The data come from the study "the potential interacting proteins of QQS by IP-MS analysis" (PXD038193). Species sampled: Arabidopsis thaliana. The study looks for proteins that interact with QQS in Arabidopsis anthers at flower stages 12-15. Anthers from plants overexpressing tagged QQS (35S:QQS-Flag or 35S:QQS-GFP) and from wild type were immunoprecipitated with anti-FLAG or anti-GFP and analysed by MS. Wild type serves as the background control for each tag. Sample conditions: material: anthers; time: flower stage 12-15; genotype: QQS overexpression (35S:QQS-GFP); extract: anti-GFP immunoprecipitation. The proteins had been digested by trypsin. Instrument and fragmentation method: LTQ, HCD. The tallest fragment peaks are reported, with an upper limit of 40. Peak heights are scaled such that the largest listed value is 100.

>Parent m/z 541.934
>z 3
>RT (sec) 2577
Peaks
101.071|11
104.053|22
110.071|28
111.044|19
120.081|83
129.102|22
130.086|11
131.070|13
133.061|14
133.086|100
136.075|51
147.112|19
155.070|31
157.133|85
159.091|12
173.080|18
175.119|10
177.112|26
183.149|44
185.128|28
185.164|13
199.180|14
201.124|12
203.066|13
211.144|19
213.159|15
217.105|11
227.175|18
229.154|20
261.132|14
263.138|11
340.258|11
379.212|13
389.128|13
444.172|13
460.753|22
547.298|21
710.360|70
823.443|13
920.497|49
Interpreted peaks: 101.07 (imm. Q) | 104.05 (imm. M) | 120.08 (imm. F) | 136.08 (imm. Y) | 157.13 (a2) | 183.15 (int PI-CO) | 185.13 (b2) | 201.12 (int IS) | 203.07 (int SD) | 211.14 (int PI) | 263.14 (y2) | 389.13 (int SDEG) | 460.75 (y7++) | 547.30 (y4) | 710.36 (y5) | 823.44 (y6) | 920.50 (y7)
Matches:
1. AISDEGMPIYQRPF [fairly confident, 90%]
Mods: none; Molecular formula: C73H110N18O22S; Calculated monoisotopic mass: 1622.7763 Da; Matched intensity: 55%; Backbone bonds with an ion: 6 of 13; Specificity: one end was not made by the enzyme